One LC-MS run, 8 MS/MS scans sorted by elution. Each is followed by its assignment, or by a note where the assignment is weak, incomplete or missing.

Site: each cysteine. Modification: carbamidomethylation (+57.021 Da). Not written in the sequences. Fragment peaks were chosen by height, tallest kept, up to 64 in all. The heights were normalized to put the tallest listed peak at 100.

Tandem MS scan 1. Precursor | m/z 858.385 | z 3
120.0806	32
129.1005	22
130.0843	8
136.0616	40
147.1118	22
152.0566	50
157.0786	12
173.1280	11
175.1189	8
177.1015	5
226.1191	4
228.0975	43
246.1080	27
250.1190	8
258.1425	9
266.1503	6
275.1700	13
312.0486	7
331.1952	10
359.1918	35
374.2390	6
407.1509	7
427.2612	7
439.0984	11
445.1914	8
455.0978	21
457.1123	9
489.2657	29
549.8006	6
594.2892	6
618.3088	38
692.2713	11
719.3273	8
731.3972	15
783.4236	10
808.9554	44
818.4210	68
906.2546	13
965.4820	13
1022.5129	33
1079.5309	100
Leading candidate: SSALVS[+79.9663]SHSDNESLGGFSIEDVQK - doubtful; or SSALVSSHSDNES[+79.9663]LGGFSIEDVQK - doubtful; or SSALVSS[+79.9663]HSDNESLGGFSIEDVQK - doubtful; or SSALVSSHS[+79.9663]DNESLGGFSIEDVQK - doubtful
These differ only in where the modification sits.
Assigned peaks, assuming the first:
120.0806	32	Imm-F
129.1005	22	y1-18
130.0843	8	y1-17
136.0616	40	n/a
147.1118	22	y1
152.0566	50	n/a
157.0786	12	n/a
173.1280	11	n/a
175.1189	8	n/a
177.1015	5	n/a
226.1191	4	n/a
228.0975	43	b3-18
246.1080	27	b3
250.1190	8	n/a
258.1425	9	y2-17
266.1503	6	n/a
275.1700	13	y2
312.0486	7	n/a
331.1952	10	a4
359.1918	35	b4
374.2390	6	y3
407.1509	7	n/a
427.2612	7	n/a
439.0984	11	n/a
445.1914	8	int SIED
455.0978	21	n/a
457.1123	9	n/a
489.2657	29	y4
549.8006	6	n/a
594.2892	6	n/a
618.3088	38	y5
692.2713	11	n/a
719.3273	8	n/a
731.3972	15	y6
783.4236	10	n/a
808.9554	44	n/a
818.4210	68	y7
906.2546	13	n/a
965.4820	13	y8
1022.5129	33	y9
1079.5309	100	y10

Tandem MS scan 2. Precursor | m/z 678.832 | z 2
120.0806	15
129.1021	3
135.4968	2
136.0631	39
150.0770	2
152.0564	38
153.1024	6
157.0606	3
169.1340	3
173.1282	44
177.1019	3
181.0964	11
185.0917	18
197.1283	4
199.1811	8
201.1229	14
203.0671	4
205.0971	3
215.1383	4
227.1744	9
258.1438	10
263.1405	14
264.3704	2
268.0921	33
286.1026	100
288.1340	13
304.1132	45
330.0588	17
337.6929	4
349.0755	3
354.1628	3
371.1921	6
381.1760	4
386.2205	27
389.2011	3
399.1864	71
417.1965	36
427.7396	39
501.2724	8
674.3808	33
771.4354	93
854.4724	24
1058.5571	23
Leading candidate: TVGFT[+79.9663]PPTSLTR - fairly confident
Chemical formula: C57H94N15O21P
Cleavages seen: 4 of 11
Assigned peaks:
120.0806	15	Imm-F
129.1021	3	n/a
135.4968	2	n/a
136.0631	39	n/a
150.0770	2	n/a
152.0564	38	n/a
153.1024	6	n/a
157.0606	3	n/a
169.1340	3	n/a
173.1282	44	a2
177.1019	3	n/a
181.0964	11	n/a
185.0917	18	n/a
197.1283	4	n/a
199.1811	8	n/a
201.1229	14	b2
203.0671	4	n/a
205.0971	3	n/a
215.1383	4	n/a
227.1744	9	n/a
258.1438	10	b3
263.1405	14	n/a
264.3704	2	n/a
268.0921	33	n/a
286.1026	100	n/a
288.1340	13	n/a
304.1132	45	n/a
330.0588	17	n/a
337.6929	4	y6^2
349.0755	3	n/a
354.1628	3	n/a
371.1921	6	n/a
381.1760	4	n/a
386.2205	27	y7^2
389.2011	3	n/a
399.1864	71	n/a
417.1965	36	n/a
427.7396	39	y8-98^2
501.2724	8	y9-98^2
674.3808	33	y6
771.4354	93	y7
854.4724	24	y8-98
1058.5571	23	y10-98

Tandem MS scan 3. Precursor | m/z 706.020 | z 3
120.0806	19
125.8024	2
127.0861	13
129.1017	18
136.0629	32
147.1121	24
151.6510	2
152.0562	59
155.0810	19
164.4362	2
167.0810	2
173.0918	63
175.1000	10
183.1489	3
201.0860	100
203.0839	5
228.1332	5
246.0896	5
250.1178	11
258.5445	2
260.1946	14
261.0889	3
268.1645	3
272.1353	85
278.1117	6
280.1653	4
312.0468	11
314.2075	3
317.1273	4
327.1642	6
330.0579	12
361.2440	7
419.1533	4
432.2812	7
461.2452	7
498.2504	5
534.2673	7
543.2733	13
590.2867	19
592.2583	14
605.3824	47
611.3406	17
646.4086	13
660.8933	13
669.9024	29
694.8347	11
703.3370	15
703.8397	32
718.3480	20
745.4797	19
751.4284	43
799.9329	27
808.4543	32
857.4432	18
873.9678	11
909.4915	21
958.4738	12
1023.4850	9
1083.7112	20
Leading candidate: AEAMNYEGS[+79.9663]PIKVTLATLK - confident
Chemical formula: C90H151N22O32PS
Cleavages seen: 9 of 18
Assigned peaks:
120.0806	19	n/a
125.8024	2	n/a
127.0861	13	n/a
129.1017	18	y1-18
136.0629	32	n/a
147.1121	24	y1
151.6510	2	n/a
152.0562	59	n/a
155.0810	19	n/a
164.4362	2	n/a
167.0810	2	n/a
173.0918	63	a2
175.1000	10	n/a
183.1489	3	n/a
201.0860	100	b2
203.0839	5	int AM
228.1332	5	n/a
246.0896	5	int MN
250.1178	11	int NY-28
258.5445	2	n/a
260.1946	14	y2
261.0889	3	n/a
268.1645	3	n/a
272.1353	85	n/a
278.1117	6	int NY
280.1653	4	n/a
312.0468	11	n/a
314.2075	3	int VTL
317.1273	4	int AMN
327.1642	6	n/a
330.0579	12	n/a
361.2440	7	y3
419.1533	4	n/a
432.2812	7	y4
461.2452	7	n/a
498.2504	5	n/a
534.2673	7	n/a
543.2733	13	n/a
590.2867	19	n/a
592.2583	14	n/a
605.3824	47	y12-98^2
611.3406	17	n/a
646.4086	13	y6
660.8933	13	n/a
669.9024	29	y13-98^2
694.8347	11	n/a
703.3370	15	n/a
703.8397	32	n/a
718.3480	20	n/a
745.4797	19	y7
751.4284	43	y14-98^2
799.9329	27	n/a
808.4543	32	y15-98^2
857.4432	18	y15^2
873.9678	11	y16-98^2
909.4915	21	y17-98^2
958.4738	12	y17^2
1023.4850	9	n/a
1083.7112	20	y10

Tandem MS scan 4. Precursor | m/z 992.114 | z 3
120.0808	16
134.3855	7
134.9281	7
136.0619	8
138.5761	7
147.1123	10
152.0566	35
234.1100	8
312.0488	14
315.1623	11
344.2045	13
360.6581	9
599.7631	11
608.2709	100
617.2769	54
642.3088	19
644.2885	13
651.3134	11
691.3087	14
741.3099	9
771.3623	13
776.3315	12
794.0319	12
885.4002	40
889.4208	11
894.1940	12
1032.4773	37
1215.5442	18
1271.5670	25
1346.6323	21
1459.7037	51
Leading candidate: IRQEDENFNSLLQN[+0.9840]GDILNS[+79.9663]STEEK - leaning; or IRQEDENFNSLLQ[+0.9840]NGDILNS[+79.9663]STEEK - doubtful
Assigned peaks, assuming the first:
120.0808	16	Imm-F
134.3855	7	n/a
134.9281	7	n/a
136.0619	8	n/a
138.5761	7	n/a
147.1123	10	y1
152.0566	35	n/a
234.1100	8	n/a
312.0488	14	n/a
315.1623	11	n/a
344.2045	13	n/a
360.6581	9	n/a
599.7631	11	n/a
608.2709	100	y10^2
617.2769	54	b10^2
642.3088	19	b5
644.2885	13	n/a
651.3134	11	n/a
691.3087	14	n/a
741.3099	9	n/a
771.3623	13	b6
776.3315	12	y7-98
794.0319	12	n/a
885.4002	40	b7
889.4208	11	y8-98
894.1940	12	n/a
1032.4773	37	b8
1215.5442	18	b10-18
1271.5670	25	n/a
1346.6323	21	b11
1459.7037	51	b12

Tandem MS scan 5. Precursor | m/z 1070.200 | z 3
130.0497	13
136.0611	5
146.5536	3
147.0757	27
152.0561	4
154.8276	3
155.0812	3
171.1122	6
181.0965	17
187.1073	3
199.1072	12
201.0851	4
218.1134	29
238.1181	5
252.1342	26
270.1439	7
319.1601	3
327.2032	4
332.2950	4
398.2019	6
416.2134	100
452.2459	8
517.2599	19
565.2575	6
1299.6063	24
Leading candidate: AHSS[+79.9663]PASLQLGAVSPGTLTPTGVVSGPAATPTAQ - doubtful; or AHSSPAS[+79.9663]LQLGAVSPGTLTPTGVVSGPAATPTAQ - doubtful; or AHS[+79.9663]SPASLQLGAVSPGTLTPTGVVSGPAATPTAQ - doubtful
These differ only in where the modification sits.
Assigned peaks, assuming the first:
130.0497	13	y1-17
136.0611	5	n/a
146.5536	3	n/a
147.0757	27	y1
152.0561	4	n/a
154.8276	3	n/a
155.0812	3	int PG
171.1122	6	int LG
181.0965	17	int TP-18
187.1073	3	int VS
199.1072	12	int TP
201.0851	4	y2-17
218.1134	29	y2
238.1181	5	n/a
252.1342	26	int ATP-18
270.1439	7	int ATP
319.1601	3	y3
327.2032	4	n/a
332.2950	4	n/a
398.2019	6	y4-18
416.2134	100	y4
452.2459	8	n/a
517.2599	19	y5
565.2575	6	b11^2
1299.6063	24	b13

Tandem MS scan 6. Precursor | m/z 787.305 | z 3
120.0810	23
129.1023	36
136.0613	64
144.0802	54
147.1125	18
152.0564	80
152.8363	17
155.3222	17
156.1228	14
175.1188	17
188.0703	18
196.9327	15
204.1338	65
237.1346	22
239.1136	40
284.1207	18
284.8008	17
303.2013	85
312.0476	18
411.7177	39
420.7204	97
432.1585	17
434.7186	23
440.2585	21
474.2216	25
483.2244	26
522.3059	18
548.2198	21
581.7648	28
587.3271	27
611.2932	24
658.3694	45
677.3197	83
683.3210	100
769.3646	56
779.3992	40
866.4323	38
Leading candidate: HTFS[+79.9663]GVASVES[+79.9663]S[+79.9663]SGEAFHVGK - doubtful; or HTFS[+79.9663]GVASVES[+79.9663]SS[+79.9663]GEAFHVGK - doubtful; or HTFS[+79.9663]GVASVESS[+79.9663]S[+79.9663]GEAFHVGK - doubtful; or HTFSGVAS[+79.9663]VES[+79.9663]S[+79.9663]SGEAFHVGK - doubtful
These differ only in where the modification sits.
Assigned peaks, assuming the first:
120.0810	23	Imm-F
129.1023	36	y1-18
136.0613	64	n/a
144.0802	54	n/a
147.1125	18	y1
152.0564	80	n/a
152.8363	17	n/a
155.3222	17	n/a
156.1228	14	n/a
175.1188	17	n/a
188.0703	18	n/a
196.9327	15	n/a
204.1338	65	y2
237.1346	22	n/a
239.1136	40	b2
284.1207	18	n/a
284.8008	17	n/a
303.2013	85	y3
312.0476	18	n/a
411.7177	39	n/a
420.7204	97	n/a
432.1585	17	n/a
434.7186	23	b9-98^2
440.2585	21	y4
474.2216	25	n/a
483.2244	26	n/a
522.3059	18	n/a
548.2198	21	b10^2
581.7648	28	n/a
587.3271	27	y5
611.2932	24	b6-98
658.3694	45	y6
677.3197	83	n/a
683.3210	100	n/a
769.3646	56	b8-98
779.3992	40	n/a
866.4323	38	n/a

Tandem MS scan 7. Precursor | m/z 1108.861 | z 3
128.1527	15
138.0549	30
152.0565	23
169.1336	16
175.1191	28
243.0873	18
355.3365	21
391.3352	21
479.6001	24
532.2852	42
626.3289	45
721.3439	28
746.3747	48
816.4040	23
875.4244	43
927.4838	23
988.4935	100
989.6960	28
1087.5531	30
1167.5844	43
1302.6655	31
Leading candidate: TPQGPVSATVEVSS[+79.9663]PTGFAQSQVLEDVSQAAR picked at isotope +1 - doubtful; or T[+79.9663]PQ[+0.9840]GPVSATVEVSSPTGFAQSQVLEDVSQAAR - doubtful; or T[+79.9663]PQGPVSATVEVSSPTGFAQSQVLEDVSQAAR picked at isotope +1 - doubtful; or TPQGPVSATVEVS[+79.9663]SPTGFAQSQVLEDVSQAAR picked at isotope +1 - doubtful
Assigned peaks, assuming the first:
128.1527	15	n/a
138.0549	30	n/a
152.0565	23	n/a
169.1336	16	n/a
175.1191	28	y1
243.0873	18	n/a
355.3365	21	n/a
391.3352	21	n/a
479.6001	24	n/a
532.2852	42	y5
626.3289	45	n/a
721.3439	28	b8-17
746.3747	48	y7
816.4040	23	y15-17^2
875.4244	43	y8
927.4838	23	n/a
988.4935	100	y9
989.6960	28	n/a
1087.5531	30	n/a
1167.5844	43	n/a
1302.6655	31	y12

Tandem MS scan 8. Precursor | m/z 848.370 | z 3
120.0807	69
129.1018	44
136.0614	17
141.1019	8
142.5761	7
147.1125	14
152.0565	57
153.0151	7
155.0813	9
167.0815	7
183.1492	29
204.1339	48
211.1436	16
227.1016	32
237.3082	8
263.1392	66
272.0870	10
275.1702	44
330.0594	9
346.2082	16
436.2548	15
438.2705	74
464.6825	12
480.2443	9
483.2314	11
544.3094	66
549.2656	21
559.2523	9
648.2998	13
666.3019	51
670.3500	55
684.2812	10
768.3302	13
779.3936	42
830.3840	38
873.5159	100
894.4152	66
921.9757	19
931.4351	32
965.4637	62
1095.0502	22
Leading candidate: PIGPDDAIDALSSDFTCGS[+79.9663]PTAAGK - confident
Chemical formula: C104H164N27O43PS
Cleavages seen: 13 of 24
Assigned peaks:
120.0807	69	Imm-F
129.1018	44	y1-18
136.0614	17	n/a
141.1019	8	n/a
142.5761	7	n/a
147.1125	14	y1
152.0565	57	n/a
153.0151	7	n/a
155.0813	9	int GP
167.0815	7	n/a
183.1492	29	a2
204.1339	48	y2
211.1436	16	b2
227.1016	32	n/a
237.3082	8	n/a
263.1392	66	n/a
272.0870	10	n/a
275.1702	44	y3
330.0594	9	n/a
346.2082	16	y4
436.2548	15	n/a
438.2705	74	n/a
464.6825	12	y9^2
480.2443	9	b5
483.2314	11	n/a
544.3094	66	y6
549.2656	21	n/a
559.2523	9	n/a
648.2998	13	b7-18
666.3019	51	b7
670.3500	55	y8-98
684.2812	10	n/a
768.3302	13	y8
779.3936	42	b8
830.3840	38	y9-98
873.5159	100	n/a
894.4152	66	b9
921.9757	19	n/a
931.4351	32	y10-98
965.4637	62	b10
1095.0502	22	n/a

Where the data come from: Biological source: Homo sapiens. Conditions of this sample: material: cancer cell line. Digestion enzyme: trypsin. The instrument in this experiment was Q Exactive Plus.